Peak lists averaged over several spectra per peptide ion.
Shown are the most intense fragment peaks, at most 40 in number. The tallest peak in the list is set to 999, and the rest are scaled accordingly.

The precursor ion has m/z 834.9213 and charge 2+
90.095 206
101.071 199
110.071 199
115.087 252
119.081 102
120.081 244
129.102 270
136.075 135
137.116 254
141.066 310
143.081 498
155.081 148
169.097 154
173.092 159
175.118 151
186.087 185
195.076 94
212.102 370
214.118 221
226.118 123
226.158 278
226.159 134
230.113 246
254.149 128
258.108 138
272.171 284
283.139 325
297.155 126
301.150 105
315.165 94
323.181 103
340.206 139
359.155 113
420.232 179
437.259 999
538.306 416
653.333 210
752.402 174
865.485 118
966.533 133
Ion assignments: 437.259 -> y4 | 143.081 -> b2 | 538.306 -> y5 | 212.102 -> int. PN | 283.139 -> int. PNA | 137.116 -> y1-H2O | 115.087 -> a2 | 230.113 -> int. TQ | 214.118 -> b3 | 653.333 -> y6 | 101.071 -> immonium Q | 186.087 -> int. NA | 420.232 -> y4-NH3 | 752.402 -> y7 | 173.092 -> int. AT | 155.081 -> int. AT-H2O | 340.206 -> y3 | 258.108 -> int. QE | 966.533 -> y9 | 297.155 -> b4-H2O | 865.485 -> y8 | 359.155 -> int. TQE | 301.150 -> int. ATQ | 323.181 -> y3-NH3 | 315.165 -> b4
Top candidate: AAATQEMTLVDTPNAK[Label:13C(6)15N(2)] (confidence 0.99)
Monoisotopic mass: 1667.8280 Da; Intensity explained: 68%; Bonds covered: 10 of 15; Source protein: Proline--tRNA ligase (proS, P16659); Location: 246-261; Protein's organism: Escherichia coli

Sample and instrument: The sample was prepared from Escherichia coli. Note that fragmentation was by HCD.